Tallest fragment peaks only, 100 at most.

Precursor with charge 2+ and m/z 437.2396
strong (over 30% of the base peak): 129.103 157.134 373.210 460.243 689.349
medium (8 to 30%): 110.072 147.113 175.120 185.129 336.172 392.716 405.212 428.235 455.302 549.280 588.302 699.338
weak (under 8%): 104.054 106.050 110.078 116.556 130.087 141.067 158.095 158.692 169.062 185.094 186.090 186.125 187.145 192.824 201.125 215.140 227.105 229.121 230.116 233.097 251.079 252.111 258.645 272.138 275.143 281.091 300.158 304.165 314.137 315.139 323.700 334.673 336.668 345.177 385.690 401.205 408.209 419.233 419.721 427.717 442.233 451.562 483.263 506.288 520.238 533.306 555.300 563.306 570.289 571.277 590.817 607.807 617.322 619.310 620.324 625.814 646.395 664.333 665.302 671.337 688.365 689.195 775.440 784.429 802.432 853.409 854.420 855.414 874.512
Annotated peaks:
147.113 y1
373.210 y3
460.243 y4
588.302 y5
689.349 y6
345.177 y6^2+
802.432 y7
185.129 b2
129.103 y1-H2O
130.087 y1-NH3
442.233 y4-H2O
570.289 y5-H2O
571.277 y5-NH3
671.337 y6-H2O
336.172 y6-H2O^2+
336.668 y6-NH3^2+
784.429 y7-H2O
392.716 y7-H2O^2+
483.263 b5-H2O
157.134 a2
428.235 p-H2O^2+
185.094 int SP
187.145 int LT-CO
215.140 int LT
227.105 int PE
230.116 int TQ
314.137 int SPE
Call: ALTQSPEK
Chance of being right: 99%
Chemical formula: C37H64N10O14
Calculated mass: 872.4603 Da
Precursor error: +4.9 ppm
From protein: Nitrate reductase (DEACI_1356, A0A8S0VWC2)
Location: 110-117
Taxon: Acididesulfobacillus acetoxydans
Precursor neutral mass: 872.465 Da
Likely also present: ANNHVEIKTER [z=3] - y1 175.120, b2 186.090, y2 304.165, y3 405.212, y4 533.306, y5 646.395, b6 665.302

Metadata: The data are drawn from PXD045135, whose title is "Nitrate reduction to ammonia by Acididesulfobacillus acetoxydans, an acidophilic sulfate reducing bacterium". The origin of the sample is Acididesulfobacillus acetoxydans. The sample: strain: DSM 29876; material: cells; medium: anoxic basal medium with glycerol and yeast extract; time: mid-exponential phase; treatment: nitrate as electron acceptor (20 mM nitrate). Proteins were subjected to digestion with trypsin. Note that the data were acquired on Orbitrap Exploris 480 with HCD fragmentation.